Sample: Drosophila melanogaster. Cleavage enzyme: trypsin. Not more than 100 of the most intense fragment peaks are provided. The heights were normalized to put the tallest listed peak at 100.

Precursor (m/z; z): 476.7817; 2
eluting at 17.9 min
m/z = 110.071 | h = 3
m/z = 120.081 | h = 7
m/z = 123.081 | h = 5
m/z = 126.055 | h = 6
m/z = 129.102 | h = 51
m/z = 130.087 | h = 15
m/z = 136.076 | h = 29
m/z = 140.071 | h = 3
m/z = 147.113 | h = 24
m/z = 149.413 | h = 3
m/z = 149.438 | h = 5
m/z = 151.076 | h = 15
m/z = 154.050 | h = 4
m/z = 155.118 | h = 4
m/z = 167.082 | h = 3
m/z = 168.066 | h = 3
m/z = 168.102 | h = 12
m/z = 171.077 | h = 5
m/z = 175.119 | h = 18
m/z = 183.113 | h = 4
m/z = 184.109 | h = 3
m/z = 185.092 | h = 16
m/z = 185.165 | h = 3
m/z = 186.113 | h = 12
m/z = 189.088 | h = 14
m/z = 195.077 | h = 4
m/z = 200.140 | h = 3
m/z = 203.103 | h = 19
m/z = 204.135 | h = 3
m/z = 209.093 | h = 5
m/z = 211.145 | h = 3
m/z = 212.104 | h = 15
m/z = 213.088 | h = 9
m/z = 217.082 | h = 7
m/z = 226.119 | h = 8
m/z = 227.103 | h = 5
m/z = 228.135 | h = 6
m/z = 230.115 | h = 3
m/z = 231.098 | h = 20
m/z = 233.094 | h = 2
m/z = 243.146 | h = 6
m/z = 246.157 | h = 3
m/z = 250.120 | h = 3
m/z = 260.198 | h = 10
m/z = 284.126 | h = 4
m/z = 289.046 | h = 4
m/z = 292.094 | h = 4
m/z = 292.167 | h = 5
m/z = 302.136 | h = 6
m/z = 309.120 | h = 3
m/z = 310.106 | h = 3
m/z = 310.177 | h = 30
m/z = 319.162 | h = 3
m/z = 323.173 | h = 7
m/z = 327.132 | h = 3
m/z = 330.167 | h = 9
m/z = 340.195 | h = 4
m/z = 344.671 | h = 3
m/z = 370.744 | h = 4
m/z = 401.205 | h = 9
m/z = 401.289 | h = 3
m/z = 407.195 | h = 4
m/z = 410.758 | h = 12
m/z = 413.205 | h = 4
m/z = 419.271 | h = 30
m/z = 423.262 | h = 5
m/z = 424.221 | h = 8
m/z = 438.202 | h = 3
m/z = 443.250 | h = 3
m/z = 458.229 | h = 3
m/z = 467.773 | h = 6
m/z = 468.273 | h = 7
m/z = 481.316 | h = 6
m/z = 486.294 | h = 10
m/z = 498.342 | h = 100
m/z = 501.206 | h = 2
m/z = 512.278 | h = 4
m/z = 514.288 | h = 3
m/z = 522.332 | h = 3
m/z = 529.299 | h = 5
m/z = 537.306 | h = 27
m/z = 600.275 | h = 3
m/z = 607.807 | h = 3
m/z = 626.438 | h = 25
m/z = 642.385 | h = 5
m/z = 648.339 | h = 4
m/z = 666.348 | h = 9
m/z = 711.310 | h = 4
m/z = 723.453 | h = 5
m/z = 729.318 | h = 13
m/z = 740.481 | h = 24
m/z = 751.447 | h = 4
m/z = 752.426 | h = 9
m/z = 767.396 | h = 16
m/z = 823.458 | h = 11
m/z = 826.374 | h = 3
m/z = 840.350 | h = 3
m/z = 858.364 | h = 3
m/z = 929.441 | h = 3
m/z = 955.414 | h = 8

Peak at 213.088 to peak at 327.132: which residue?
Between the peaks lies a gap of 114.044, matching asparagine (N), for which the residue mass is 114.043.

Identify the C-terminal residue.
Arginine, i.e. R.

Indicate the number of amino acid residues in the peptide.
8 amino acid residues.

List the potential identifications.
DPNKPIIR
P(correct): 0.99

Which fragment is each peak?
{"y1": 175.119, "y3": 401.289, "y4": 498.342, "y5": 626.438, "y6": 740.481, "y6 2+": 370.744, "y7 2+": 419.271, "b2": 213.088, "b3": 327.132, "y4-NH3": 481.316, "y6-NH3": 723.453, "y7-NH3 2+": 410.758, "b2-H2O": 195.077, "b3-H2O": 309.120, "b3-NH3": 310.106, "b4-NH3": 438.202, "b6-NH3": 648.339, "a2": 185.092, "precursor-NH3 2+": 468.273}
Probable co-eluting peptide: KATEVIYK (2+), giving y1 147.113, b2 200.140, y2 310.177, y3 423.262, y4 522.332, b5 529.299, b6 642.385, y6 752.426, y7 823.458